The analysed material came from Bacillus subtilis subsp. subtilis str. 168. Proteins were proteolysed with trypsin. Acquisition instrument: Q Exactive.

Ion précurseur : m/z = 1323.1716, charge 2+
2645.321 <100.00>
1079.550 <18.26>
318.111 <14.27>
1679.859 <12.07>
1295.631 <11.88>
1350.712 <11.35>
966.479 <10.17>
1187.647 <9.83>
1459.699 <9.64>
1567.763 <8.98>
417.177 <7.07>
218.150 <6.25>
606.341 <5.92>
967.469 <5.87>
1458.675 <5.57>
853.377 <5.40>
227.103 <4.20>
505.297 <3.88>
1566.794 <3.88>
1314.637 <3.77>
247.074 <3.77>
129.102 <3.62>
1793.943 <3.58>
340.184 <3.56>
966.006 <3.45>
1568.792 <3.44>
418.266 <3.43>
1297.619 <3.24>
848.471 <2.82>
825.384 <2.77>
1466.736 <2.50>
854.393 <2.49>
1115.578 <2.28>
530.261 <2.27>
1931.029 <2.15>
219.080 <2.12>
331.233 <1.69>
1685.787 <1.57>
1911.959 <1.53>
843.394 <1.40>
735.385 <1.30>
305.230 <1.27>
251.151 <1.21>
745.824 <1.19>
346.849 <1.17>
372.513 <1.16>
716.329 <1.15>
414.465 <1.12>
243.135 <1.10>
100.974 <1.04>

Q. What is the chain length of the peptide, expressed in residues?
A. Residue count: 24.

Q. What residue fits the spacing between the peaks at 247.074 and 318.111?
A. The gap amounts to 71.037; the matching residue is alanine (A) at residue mass 71.037.

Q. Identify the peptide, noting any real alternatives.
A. DMAVLADHLITDYPEILETSSIAK
ID confidence: almost certain, 99%

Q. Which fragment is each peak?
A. y2 at 218.150, y3 at 331.233, y4 at 418.266, y5 at 505.297, y6 at 606.341, y7 at 735.385, y8 at 848.471, y11 at 1187.647, y12 at 1350.712, y14 at 1566.794, y15 at 1679.859, b2 at 247.074, b3 at 318.111, b4 at 417.177, b5 at 530.261, b7 at 716.329, b8 at 853.377, b9 at 966.479, b10 at 1079.550, b12 at 1295.631, b13 at 1458.675, y1-H2O at 129.102, a2 at 219.080, precursor-NH3++ at 1314.637, precursor at 2645.321, internal PE at 227.103, internal EI at 243.135, internal HL at 251.151, internal PEI at 340.184

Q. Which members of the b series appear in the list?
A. b2, b3, b4, b5, b7, b8, b9, b10, b12 and b13.